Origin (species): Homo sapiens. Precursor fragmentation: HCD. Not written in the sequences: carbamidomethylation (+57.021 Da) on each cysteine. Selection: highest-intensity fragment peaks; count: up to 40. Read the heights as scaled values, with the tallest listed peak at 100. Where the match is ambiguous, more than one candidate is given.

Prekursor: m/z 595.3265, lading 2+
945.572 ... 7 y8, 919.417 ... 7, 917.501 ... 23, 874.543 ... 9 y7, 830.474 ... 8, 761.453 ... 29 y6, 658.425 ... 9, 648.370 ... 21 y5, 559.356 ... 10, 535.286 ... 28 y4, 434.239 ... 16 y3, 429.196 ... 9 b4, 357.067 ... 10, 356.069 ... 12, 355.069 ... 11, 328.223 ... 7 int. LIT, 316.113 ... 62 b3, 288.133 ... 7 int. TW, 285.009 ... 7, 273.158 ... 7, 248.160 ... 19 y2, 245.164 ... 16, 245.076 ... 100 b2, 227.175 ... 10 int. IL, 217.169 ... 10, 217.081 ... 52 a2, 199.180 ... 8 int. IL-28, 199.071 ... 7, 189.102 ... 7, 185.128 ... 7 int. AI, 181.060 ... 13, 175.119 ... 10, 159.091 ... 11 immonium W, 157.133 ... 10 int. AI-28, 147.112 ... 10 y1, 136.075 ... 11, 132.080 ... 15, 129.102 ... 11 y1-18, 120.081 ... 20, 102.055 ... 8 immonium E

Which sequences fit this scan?
1) DEAILITWTK [0.99]

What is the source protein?
Hexokinase-1 (HK1, P19367), residues 164 to 173.

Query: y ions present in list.
y1, y2, y3, y4, y5, y6, y7 and y8.

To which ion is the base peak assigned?
The ion observed at m/z 245.076 is b2. It represents the first 2 residues (DE), charge 1+.

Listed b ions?
b2, b3 and b4.